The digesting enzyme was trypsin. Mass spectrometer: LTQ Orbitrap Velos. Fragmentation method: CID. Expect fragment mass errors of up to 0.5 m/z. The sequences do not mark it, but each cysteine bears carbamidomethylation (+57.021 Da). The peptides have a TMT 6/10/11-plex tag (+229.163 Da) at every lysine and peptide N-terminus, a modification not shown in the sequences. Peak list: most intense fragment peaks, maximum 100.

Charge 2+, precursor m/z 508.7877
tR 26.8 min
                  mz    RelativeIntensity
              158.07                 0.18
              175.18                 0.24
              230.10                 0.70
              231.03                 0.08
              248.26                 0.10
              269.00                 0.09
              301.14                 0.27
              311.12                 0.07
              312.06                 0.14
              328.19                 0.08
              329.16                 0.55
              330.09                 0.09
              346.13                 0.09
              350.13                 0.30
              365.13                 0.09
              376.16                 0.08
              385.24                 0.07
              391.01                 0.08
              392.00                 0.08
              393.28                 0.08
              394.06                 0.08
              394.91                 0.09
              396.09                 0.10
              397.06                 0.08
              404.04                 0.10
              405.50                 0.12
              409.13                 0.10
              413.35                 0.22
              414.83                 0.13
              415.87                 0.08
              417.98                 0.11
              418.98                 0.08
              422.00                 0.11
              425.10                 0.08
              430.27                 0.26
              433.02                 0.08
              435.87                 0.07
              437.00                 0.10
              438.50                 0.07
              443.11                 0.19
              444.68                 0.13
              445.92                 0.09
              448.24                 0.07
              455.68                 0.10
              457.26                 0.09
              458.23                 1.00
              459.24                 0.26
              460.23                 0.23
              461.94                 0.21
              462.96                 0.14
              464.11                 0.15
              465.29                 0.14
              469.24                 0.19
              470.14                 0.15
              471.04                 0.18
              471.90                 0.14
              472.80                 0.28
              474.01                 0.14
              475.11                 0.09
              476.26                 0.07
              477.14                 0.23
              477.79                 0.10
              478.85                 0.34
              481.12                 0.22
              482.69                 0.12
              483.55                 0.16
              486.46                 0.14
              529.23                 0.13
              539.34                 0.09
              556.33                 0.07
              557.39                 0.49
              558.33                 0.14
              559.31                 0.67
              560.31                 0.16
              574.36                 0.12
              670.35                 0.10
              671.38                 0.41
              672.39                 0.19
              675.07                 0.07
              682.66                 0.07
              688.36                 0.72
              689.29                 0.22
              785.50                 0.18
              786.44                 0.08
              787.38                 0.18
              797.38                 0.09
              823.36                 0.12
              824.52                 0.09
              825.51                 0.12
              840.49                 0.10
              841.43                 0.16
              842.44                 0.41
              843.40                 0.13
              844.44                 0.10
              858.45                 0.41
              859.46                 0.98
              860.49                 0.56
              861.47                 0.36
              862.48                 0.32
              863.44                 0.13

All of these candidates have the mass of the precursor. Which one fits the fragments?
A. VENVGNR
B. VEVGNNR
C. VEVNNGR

The answer is C.

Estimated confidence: 99%
Interpreted peaks: y1 at 175.18, y3 at 346.13, y4 at 460.23, y5 at 559.31, y6 at 688.36, b1 at 329.16, b2 at 458.23, b3 at 557.39, b4 at 671.38, b5 at 785.50, b6 at 842.44, y1-NH3 at 158.07, y3-H2O at 328.19, y6-H2O at 670.35, b3-H2O at 539.34, a2 at 430.27, b2 13C at 459.24, b3 13C at 558.33, y5 13C at 560.31, b4 13C at 672.39, y6 13C at 689.29, b5 13C at 786.44, b6 13C at 843.40